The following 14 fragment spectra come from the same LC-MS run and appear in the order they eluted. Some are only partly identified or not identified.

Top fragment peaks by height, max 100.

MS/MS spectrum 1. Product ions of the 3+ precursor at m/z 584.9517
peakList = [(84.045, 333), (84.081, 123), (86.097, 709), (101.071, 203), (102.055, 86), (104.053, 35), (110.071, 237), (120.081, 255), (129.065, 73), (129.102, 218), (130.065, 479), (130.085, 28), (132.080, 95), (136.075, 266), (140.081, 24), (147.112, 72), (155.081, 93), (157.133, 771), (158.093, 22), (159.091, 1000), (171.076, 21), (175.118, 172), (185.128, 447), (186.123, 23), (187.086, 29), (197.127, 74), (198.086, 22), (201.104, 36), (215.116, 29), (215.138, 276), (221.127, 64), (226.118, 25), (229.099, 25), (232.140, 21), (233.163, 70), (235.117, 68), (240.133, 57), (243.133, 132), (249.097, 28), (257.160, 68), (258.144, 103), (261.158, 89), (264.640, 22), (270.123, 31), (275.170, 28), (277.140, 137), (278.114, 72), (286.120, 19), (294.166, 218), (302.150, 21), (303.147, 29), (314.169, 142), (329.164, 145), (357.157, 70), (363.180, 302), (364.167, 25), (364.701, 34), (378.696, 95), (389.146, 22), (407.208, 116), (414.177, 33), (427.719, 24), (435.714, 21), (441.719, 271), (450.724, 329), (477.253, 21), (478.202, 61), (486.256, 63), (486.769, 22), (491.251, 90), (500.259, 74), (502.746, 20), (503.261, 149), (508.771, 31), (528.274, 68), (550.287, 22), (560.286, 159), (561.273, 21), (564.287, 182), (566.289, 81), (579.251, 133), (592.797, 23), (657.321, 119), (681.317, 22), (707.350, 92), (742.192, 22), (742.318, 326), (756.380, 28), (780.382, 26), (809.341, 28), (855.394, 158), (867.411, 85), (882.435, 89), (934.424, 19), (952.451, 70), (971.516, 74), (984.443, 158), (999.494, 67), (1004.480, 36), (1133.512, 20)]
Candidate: IEYNVEHSVDYVER selected as M+1
Assignment confidence: 85%
Lower-ranked matches: something else (15%)
Intensity explained: 22%
Measured neutral mass: 1751.833 Da (M+1 peak)
Marked peaks:
175.12	y1+
566.29	y4+
681.32	y5+
780.38	y6+
867.41	y7+
1004.48	y8+
502.75	y8++
1133.51	y9+
243.13	b2+
158.09	y1-NH3+
478.20	b8-NH3++
215.14	a2+
84.05	imm. E-H2O
86.10	imm. L/I
102.06	imm. E
110.07	imm. H
136.08	imm. Y
Probable co-eluting peptide: AIEIYTDMGR/2 at m/z 584.79, with b2+ 185.13, y2+ 232.14, b3+ 314.17, y3+ 363.18, y5+ 579.25, y6+ 742.32, y7+ 855.39, y8+ 984.44

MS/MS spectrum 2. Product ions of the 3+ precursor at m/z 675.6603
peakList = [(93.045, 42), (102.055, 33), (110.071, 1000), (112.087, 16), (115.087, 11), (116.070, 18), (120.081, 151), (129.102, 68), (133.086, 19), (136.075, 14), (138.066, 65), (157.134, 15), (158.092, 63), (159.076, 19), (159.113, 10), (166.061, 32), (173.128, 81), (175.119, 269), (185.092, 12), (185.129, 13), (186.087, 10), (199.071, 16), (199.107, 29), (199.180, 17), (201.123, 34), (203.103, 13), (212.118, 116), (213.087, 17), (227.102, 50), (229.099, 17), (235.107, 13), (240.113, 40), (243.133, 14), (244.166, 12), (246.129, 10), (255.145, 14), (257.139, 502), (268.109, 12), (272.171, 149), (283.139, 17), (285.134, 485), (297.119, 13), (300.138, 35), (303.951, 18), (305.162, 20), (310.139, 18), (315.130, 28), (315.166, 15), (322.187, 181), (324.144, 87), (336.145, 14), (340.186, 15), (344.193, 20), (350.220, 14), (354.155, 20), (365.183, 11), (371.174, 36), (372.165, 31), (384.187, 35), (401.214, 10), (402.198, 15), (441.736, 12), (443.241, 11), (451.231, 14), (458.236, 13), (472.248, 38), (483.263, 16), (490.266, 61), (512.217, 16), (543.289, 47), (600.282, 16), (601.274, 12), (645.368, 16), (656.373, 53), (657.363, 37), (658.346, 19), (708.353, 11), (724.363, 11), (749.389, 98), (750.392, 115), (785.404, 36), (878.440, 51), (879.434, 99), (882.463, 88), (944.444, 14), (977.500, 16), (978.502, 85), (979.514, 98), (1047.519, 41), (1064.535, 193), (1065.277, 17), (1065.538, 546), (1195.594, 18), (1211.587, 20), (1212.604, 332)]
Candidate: ETPMAAASASEPPELAAEPR
Assignment confidence: 99%
Intensity explained: 17%
Measured neutral mass: 2023.959 Da
Marked peaks:
175.12	y1+
272.17	y2+
401.21	y3+
472.25	y4+
543.29	y5+
656.37	y6+
785.40	y7+
882.46	y8+
441.74	y8++
979.51	y9+
490.27	y9++
1195.59	y11+
158.09	y1-NH3+
255.15	y2-NH3+
384.19	y3-NH3+
213.09	b2-H2O+
310.14	b3-H2O+
512.22	b5-H2O+
102.06	a1+
203.10	a2+
112.09	imm. R-NH3
Probable co-eluting peptide: HFSVEGQLEFR/2 at m/z 674.83, with b2+ 285.13, y2+ 322.19, b3+ 372.17, y3+ 451.23, y6+ 749.39, y7+ 878.44, y8+ 977.50, y9+ 1064.54

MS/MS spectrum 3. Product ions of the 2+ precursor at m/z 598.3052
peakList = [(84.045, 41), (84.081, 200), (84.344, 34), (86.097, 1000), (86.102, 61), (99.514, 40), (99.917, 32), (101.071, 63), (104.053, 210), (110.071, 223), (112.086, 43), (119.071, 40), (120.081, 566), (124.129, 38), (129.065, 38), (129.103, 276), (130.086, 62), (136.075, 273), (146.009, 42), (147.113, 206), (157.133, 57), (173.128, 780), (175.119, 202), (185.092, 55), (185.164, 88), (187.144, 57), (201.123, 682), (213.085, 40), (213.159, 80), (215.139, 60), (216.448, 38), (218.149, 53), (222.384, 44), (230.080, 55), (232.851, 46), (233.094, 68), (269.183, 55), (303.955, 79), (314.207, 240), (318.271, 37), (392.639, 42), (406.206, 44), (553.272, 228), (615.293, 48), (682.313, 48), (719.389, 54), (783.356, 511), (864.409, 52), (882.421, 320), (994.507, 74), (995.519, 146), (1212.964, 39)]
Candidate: SLLVTEFGSSR
Assignment confidence: 90%
Intensity explained: 64%
Measured neutral mass: 1194.596 Da
Marked peaks:
175.12	y1+
406.21	y4+
553.27	y5+
682.31	y6+
783.36	y7+
882.42	y8+
995.52	y9+
201.12	b2+
314.21	b3+
864.41	y8-H2O+
173.13	a2+
185.16	int. LV-CO
213.16	int. LV
84.05	imm. E-H2O
86.10	imm. L/I
112.09	imm. R-NH3
120.08	imm. F

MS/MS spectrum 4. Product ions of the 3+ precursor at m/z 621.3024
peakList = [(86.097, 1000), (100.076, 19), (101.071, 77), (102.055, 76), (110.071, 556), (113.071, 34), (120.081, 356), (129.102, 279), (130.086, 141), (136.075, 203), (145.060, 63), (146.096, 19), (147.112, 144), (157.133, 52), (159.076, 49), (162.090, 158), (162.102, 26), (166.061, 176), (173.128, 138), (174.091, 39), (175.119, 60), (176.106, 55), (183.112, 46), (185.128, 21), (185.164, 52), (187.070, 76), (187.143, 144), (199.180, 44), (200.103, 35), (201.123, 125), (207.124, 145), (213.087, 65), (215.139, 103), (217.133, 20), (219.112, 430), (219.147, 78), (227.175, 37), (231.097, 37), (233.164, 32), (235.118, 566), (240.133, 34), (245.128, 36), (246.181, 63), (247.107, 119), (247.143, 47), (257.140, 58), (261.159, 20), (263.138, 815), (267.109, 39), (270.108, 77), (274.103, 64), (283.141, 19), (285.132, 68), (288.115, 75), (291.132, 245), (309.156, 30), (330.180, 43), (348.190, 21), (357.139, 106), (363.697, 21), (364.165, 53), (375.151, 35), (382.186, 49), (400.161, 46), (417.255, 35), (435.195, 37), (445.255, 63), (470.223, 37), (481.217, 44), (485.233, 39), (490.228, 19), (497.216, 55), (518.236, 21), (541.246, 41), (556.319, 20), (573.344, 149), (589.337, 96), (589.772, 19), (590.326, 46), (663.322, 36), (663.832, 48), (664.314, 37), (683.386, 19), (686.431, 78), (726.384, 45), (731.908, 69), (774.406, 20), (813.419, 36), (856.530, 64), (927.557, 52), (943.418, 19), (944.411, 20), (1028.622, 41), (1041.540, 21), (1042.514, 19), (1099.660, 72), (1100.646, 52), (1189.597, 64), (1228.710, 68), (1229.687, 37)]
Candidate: TTVISHSYC(cam)EHMAVVK
Assignment confidence: 75%
Lower-ranked matches: TVTISHSYC(cam)EHMAVVK (15%); something else (10%)
The peaks leave doubt about the order of one residue pair.
Measured neutral mass: 1860.885 Da
Marked peaks, assuming the first:
147.11	y1+
246.18	y2+
173.13	y3++
813.42	y7+
726.38	b7+
363.70	b7++
589.77	b10++
129.10	y1-H2O+
130.09	y1-NH3+
86.10	imm. L/I
102.06	imm. E
110.07	imm. H
136.08	imm. Y

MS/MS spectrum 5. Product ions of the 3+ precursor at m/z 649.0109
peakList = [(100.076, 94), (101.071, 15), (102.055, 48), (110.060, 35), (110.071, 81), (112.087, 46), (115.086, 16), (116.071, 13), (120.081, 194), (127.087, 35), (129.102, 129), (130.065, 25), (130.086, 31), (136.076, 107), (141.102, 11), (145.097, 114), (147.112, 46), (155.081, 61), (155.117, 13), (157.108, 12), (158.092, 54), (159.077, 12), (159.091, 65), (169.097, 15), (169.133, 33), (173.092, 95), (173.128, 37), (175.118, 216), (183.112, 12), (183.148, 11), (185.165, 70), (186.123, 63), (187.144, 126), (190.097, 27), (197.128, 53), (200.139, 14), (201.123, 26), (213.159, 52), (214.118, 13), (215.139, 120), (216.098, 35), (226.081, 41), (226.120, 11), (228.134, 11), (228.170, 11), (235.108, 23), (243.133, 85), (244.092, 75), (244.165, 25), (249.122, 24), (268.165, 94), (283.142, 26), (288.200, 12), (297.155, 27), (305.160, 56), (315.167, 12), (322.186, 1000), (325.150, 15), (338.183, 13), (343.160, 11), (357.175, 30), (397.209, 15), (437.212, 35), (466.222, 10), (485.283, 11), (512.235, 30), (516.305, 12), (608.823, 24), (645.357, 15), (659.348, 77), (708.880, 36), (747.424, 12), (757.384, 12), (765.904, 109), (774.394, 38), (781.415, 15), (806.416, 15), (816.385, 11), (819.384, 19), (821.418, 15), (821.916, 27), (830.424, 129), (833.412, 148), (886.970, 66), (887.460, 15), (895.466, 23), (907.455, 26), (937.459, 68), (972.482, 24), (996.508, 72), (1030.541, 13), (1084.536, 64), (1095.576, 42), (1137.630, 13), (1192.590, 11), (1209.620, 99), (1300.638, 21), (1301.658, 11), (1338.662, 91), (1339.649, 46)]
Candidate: ATLENVTNLRPLGEDFR
Assignment confidence: 99%
Intensity explained: 67%
Measured neutral mass: 1944.011 Da
Marked peaks:
175.12	y1+
322.19	y2+
437.21	y3+
833.41	y7+
608.82	y10++
659.35	y11++
708.88	y12++
765.90	y13++
830.42	y14++
886.97	y15++
173.09	b2+
157.11	y1-H2O+
158.09	y1-NH3+
305.16	y2-NH3+
816.39	y7-NH3+
972.48	y8-NH3+
757.38	y13-NH3++
821.42	y14-H2O++
821.92	y14-NH3++
155.08	b2-H2O+
268.17	b3-H2O+
397.21	b4-H2O+
512.24	b5-NH3+
1095.58	b10-NH3+
145.10	a2+
173.13	int. VT-CO
183.11	int. VT-H2O
186.12	int. NV-CO
187.14	int. TL-CO
197.13	int. TL-H2O
200.14	int. NL-CO
201.12	int. VT
214.12	int. NV
215.14	int. TL
216.10	int. TN
226.08	int. EN-H2O
228.13	int. NL
243.13	int. LE
244.09	int. EN
297.16	int. NVT-H2O
315.17	int. NVT
325.15	int. ENV-H2O
343.16	int. ENV
357.18	int. LEN
485.28	int. TNLR
102.06	imm. E
112.09	imm. R-NH3
120.08	imm. F

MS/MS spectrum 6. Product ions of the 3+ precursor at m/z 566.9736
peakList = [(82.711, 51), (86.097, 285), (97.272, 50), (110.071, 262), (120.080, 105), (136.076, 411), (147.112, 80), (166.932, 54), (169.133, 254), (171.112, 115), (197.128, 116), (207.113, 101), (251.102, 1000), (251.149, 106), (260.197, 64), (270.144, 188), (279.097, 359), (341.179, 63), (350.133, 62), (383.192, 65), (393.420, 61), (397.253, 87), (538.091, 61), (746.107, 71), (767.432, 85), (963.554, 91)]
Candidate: DYAVSTVPVADALHLK
Assignment confidence: 90%
Intensity explained: 81%
Measured neutral mass: 1697.899 Da
Marked peaks:
147.11	y1+
260.20	y2+
397.25	y3+
767.43	y7+
963.55	y9+
279.10	b2+
350.13	b3+
251.10	a2+
169.13	int. VP-CO
171.11	int. AV
197.13	int. VP
251.15	int. LH
383.19	int. PVAD
86.10	imm. L/I
110.07	imm. H
136.08	imm. Y

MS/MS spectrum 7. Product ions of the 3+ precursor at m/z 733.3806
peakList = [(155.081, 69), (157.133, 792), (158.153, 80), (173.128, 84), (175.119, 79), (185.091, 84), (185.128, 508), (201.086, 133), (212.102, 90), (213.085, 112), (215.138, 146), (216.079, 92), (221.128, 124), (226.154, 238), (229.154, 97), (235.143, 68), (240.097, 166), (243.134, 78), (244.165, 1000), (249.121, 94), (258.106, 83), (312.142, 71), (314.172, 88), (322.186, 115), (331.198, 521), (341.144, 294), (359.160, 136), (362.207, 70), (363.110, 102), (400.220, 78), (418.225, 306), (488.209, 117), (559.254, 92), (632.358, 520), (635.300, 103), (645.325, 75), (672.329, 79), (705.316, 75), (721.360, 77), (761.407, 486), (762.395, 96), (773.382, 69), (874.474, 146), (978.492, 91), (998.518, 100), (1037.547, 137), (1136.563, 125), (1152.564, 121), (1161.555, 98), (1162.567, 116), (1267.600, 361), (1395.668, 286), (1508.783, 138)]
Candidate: IAEQTFIKDDYLETISSPK
Assignment confidence: 99%
Intensity explained: 69%
Measured neutral mass: 2197.120 Da
Marked peaks:
244.17	y2+
331.20	y3+
418.23	y4+
632.36	y6+
761.41	y7+
874.47	y8+
1037.55	y9+
1152.56	y10+
1267.60	y11+
1508.78	y13+
185.13	b2+
314.17	b3+
226.15	y2-H2O+
400.22	y4-H2O+
998.52	y17-H2O++
672.33	b6-H2O+
157.13	a2+
185.09	int. SP
201.09	int. AE
215.14	int. TI
221.13	int. TF-CO
240.10	int. EQ-H2O
243.13	int. LE
249.12	int. TF
258.11	int. EQ
362.21	int. TFI

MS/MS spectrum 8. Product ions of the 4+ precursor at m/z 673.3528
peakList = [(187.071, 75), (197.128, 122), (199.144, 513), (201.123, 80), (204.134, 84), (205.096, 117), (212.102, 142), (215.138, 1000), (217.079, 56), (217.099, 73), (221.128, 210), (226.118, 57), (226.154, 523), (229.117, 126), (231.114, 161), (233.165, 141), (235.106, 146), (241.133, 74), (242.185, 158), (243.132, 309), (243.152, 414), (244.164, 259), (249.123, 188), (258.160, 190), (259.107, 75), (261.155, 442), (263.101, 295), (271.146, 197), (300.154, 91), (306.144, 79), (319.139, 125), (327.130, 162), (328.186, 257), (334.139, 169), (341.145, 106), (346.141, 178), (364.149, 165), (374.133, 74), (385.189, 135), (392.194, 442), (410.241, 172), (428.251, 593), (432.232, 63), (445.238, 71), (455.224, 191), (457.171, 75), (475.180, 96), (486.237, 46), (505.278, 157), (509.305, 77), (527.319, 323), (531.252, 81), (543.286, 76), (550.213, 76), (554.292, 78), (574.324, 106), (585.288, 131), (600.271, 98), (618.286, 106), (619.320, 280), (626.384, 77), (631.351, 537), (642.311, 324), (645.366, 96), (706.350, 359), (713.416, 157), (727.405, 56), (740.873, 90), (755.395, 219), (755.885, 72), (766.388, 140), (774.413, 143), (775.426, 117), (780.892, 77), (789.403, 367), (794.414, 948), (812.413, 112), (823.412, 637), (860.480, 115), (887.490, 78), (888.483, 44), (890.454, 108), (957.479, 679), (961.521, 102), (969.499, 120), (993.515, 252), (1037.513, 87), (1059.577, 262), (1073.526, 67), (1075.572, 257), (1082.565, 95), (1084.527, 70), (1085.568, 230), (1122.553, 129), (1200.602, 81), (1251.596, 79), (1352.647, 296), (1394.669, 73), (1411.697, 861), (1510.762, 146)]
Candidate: IEFDTFGELKVPNDKYYGAQTVR
Assignment confidence: 90%
Intensity explained: 37%
Measured neutral mass: 2689.382 Da
Marked peaks:
574.32	y5+
631.35	y6+
794.41	y7+
957.48	y8+
1085.57	y9+
543.29	y9++
1200.60	y10+
1411.70	y12+
706.35	y12++
1510.76	y13+
755.89	y13++
969.50	y17++
243.13	b2+
1394.67	y12-NH3+
215.14	a2+
300.15	int. GEL
306.14	int. TFG
327.13	int. PND
334.14	int. FGE
346.14	int. FDT-H2O
364.15	int. FDT
428.25	int. GELK
455.22	int. KYY
618.29	int. PNDKY

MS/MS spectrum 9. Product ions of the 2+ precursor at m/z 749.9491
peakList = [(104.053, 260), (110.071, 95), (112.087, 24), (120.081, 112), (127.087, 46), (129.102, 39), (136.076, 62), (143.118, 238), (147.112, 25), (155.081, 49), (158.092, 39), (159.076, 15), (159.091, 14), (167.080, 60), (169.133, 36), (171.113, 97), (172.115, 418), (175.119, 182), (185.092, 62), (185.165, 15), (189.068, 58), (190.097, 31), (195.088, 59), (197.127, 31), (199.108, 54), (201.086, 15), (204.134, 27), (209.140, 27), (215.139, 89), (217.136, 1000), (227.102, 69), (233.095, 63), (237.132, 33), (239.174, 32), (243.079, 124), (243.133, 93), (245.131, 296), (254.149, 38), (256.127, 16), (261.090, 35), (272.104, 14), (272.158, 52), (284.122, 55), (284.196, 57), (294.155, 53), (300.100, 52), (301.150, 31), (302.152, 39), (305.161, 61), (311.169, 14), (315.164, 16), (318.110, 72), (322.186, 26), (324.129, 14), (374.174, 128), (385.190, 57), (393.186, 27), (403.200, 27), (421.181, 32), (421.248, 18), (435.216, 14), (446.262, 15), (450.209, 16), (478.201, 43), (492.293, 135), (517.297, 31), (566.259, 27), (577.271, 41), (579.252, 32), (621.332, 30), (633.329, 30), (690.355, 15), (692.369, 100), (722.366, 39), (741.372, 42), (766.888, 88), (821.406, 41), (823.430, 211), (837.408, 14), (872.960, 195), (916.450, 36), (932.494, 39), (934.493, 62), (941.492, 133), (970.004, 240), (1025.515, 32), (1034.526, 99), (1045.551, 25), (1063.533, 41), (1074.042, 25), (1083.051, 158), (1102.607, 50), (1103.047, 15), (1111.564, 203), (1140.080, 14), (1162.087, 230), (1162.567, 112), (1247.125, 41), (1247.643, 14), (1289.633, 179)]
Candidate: LGLLGLSNTIALEGK
Assignment confidence: 90%
Intensity explained: 8%
Measured neutral mass: 1497.884 Da
Marked peaks:
147.11	y1+
204.13	y2+
446.26	y4+
517.30	y5+
932.49	y9+
1102.61	y11+
171.11	b2+
284.20	b3+
129.10	y1-H2O+
315.16	y3-H2O+
143.12	a2+

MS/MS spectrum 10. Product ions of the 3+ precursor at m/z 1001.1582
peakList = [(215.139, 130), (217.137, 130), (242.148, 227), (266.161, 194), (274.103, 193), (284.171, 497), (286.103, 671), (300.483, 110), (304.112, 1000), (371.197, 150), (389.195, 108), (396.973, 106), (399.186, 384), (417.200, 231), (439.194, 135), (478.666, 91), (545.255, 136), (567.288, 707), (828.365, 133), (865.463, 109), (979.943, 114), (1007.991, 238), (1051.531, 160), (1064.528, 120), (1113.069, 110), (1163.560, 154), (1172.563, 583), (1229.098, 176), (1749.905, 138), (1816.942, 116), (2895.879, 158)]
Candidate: SDTLQITDLGIAGVREEFVETC(cam)PGEHK
Assignment confidence: 90%
Intensity explained: 74%
Measured neutral mass: 3000.453 Da
Marked peaks:
284.17	y2+
567.29	y5+
828.37	y7+
1007.99	y18++
1064.53	y19++
1172.56	y21++
1229.10	y22++
304.11	b3+
417.20	b4+
545.26	b5+
266.16	y2-H2O+
1163.56	y21-H2O++
286.10	b3-H2O+
399.19	b4-H2O+
215.14	int. TL
242.15	int. LQ

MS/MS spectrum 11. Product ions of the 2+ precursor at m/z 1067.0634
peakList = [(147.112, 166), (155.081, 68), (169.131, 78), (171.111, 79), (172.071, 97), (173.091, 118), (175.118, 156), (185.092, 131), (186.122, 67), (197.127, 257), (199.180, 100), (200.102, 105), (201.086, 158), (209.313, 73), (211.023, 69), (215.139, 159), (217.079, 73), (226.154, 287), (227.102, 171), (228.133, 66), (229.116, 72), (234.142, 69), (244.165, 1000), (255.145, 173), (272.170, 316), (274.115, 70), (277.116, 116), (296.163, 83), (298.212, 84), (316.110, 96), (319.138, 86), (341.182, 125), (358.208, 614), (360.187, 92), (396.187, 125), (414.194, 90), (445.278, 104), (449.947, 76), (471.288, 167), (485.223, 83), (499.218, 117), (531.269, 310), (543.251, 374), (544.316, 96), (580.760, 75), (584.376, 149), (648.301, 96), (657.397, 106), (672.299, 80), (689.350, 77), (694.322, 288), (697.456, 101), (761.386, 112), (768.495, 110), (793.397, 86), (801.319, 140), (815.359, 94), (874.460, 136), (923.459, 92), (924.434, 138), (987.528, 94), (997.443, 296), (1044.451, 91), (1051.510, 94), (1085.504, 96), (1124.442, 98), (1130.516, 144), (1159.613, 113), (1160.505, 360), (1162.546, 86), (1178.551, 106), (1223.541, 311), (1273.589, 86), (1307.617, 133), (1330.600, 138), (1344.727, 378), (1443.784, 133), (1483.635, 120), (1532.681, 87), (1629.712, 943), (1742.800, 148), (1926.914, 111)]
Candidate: EIGNFEVGKEFDALLINPK
Assignment confidence: 99%
Intensity explained: 34%
Measured neutral mass: 2132.112 Da
Marked peaks:
147.11	y1+
244.17	y2+
358.21	y3+
471.29	y4+
584.38	y5+
697.46	y6+
768.50	y7+
1159.61	y10+
1344.73	y12+
1443.78	y13+
414.19	b4+
226.15	y2-H2O+
341.18	y3-NH3+
396.19	b4-H2O+
543.25	b5-H2O+
672.30	b6-H2O+
1085.50	b10-H2O+
215.14	a2+
298.21	int. ALL
319.14	int. GNF

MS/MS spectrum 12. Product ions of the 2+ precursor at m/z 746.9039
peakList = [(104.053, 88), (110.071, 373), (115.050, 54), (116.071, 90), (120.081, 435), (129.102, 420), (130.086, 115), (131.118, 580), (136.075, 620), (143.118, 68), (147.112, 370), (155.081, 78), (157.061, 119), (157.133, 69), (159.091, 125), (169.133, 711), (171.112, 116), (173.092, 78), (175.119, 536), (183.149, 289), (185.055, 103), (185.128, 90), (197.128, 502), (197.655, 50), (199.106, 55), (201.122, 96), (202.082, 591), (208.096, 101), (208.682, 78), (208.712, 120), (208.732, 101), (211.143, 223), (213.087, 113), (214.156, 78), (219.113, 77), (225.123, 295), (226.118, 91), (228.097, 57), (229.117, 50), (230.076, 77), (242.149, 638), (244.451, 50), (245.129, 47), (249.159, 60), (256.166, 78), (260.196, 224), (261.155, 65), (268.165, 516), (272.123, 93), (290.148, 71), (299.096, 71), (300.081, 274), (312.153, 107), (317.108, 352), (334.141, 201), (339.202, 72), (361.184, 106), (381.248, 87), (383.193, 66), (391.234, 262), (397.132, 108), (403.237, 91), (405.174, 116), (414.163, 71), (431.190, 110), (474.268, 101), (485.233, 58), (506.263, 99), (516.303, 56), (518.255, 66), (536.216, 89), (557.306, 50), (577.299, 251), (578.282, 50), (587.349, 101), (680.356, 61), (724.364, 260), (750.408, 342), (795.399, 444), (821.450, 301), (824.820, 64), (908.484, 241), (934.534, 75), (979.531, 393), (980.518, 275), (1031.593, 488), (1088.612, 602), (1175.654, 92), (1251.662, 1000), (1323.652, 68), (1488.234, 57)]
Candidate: LQYGPLAYILGER
Assignment confidence: 99%
Intensity explained: 33%
Measured neutral mass: 1491.793 Da
Marked peaks:
175.12	y1+
361.18	y3+
474.27	y4+
587.35	y5+
750.41	y6+
821.45	y7+
934.53	y8+
1031.59	y9+
516.30	y9++
1088.61	y10+
1251.66	y11+
242.15	b2+
225.12	b2-NH3+
214.16	a2+
268.17	int. GPL
339.20	int. GPLA
136.08	imm. Y

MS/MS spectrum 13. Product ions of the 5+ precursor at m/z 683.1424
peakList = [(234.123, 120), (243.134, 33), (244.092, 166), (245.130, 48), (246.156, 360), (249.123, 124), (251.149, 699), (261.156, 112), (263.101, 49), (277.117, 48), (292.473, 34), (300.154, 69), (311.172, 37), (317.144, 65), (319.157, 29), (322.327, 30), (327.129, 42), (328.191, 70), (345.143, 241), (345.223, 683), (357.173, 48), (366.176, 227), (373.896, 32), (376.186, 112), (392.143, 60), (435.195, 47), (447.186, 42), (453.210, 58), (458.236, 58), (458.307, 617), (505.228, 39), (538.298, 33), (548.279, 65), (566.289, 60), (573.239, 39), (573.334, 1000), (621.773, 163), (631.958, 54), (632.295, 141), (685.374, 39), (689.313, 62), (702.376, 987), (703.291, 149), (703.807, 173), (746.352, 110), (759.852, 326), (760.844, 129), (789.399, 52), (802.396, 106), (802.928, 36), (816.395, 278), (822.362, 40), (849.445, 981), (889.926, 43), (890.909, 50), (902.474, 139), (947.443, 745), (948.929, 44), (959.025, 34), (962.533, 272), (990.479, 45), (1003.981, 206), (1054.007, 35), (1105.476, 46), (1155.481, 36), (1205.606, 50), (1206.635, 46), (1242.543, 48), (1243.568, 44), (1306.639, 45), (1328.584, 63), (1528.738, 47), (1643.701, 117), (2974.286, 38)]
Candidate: LHDSISEEGHHYLIFDLVTGGELFEDIVAR
Assignment confidence: 99%
Intensity explained: 76%
Measured neutral mass: 3410.676 Da
Marked peaks:
246.16	y2+
345.22	y3+
458.31	y4+
573.33	y5+
702.38	y6+
849.45	y7+
962.53	y8+
1205.61	y11+
1306.64	y12+
251.15	b2+
366.18	b3+
453.21	b4+
566.29	b5+
1105.48	b10+
1242.54	b11+
621.77	b11++
759.85	b13++
816.40	b14++
889.93	b15++
947.44	b16++
631.96	b16+++
1003.98	b17++
435.20	b4-H2O+
548.28	b5-H2O+
538.30	a5+
243.13	int. EL
244.09	int. GGE
249.12	int. FE-CO
263.10	int. FD
277.12	int. FE
300.15	int. GEL
357.17	int. GGEL
376.19	int. IFD
392.14	int. FED
505.23	int. LFED

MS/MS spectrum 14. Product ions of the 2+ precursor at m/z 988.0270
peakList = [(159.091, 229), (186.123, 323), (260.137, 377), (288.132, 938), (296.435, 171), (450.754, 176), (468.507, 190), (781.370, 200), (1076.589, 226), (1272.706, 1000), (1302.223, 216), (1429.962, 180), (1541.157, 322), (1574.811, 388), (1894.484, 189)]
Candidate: TWITNSPVADLFVVWAR
Assignment confidence: 90%
Intensity explained: 62%
Measured neutral mass: 1974.039 Da
Marked peaks:
1076.59	y9+
1272.71	y11+
1574.81	y14+
288.13	b2+
260.14	a2+
159.09	imm. W

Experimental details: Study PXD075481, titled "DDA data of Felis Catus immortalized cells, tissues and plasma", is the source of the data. organism=Felis catus. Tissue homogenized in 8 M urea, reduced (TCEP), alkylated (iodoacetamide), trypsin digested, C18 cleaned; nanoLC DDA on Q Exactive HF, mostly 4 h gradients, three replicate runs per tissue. Sample conditions: material: brain tissue; health: healthy. The protease used was trypsin. Data were collected with HCD fragmentation on Q Exactive HF.